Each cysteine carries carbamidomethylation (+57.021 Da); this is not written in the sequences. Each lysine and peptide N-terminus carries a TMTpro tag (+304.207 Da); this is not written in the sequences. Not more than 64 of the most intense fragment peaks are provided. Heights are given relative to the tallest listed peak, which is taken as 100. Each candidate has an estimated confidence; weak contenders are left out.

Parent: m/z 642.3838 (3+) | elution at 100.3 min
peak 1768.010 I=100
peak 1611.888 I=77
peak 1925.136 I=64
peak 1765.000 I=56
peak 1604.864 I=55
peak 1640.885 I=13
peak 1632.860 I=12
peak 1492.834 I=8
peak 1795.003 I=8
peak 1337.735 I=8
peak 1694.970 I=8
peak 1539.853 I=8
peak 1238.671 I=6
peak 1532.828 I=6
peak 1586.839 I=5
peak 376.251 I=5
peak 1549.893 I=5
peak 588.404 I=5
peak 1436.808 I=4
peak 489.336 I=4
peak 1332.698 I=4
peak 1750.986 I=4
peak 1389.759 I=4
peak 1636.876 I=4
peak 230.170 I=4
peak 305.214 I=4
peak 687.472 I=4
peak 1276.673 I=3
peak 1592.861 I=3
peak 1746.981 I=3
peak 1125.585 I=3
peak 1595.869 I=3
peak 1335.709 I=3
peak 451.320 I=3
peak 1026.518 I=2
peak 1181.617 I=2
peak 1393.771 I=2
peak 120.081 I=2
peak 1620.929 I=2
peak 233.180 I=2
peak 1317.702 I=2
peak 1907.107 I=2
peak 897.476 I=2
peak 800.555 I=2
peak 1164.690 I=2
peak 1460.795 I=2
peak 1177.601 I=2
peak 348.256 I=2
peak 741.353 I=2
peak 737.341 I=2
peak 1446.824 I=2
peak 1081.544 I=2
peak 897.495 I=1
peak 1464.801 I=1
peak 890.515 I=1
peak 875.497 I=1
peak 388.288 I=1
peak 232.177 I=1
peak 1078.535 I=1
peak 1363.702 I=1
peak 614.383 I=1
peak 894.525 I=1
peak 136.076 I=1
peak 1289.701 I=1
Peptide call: ALVVLVENFYK with a sodium ion in place of a proton (+21.982 Da) (unlocalised)
Est. probability: 0.40
Fragment assignments: imm F 120.081 | imm Y 136.076 | tag ion 305.214 | a1 348.256 | b1 376.251 | y1 451.320 | b2 489.336 | b3 588.404 | y2 614.383 | b4 687.472 | b5 800.555 | y4 875.497 | y5 1026.518 | y6 1125.585 | b8 1164.690 | y7 1238.671 | y8 1337.735 | y9 1436.808 | y10 1549.893 | precursor 1925.136

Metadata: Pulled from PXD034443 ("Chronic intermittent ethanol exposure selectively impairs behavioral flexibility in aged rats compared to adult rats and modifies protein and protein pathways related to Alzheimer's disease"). The sample derives from Rattus norvegicus. Experimental condition: material: hippocampus; time: aged (70 weeks old at start); tmt mix: ethanol gavage and water gavage rats; fraction: 22. Cleaved with trypsin. The instrument in this experiment was Q Exactive HF.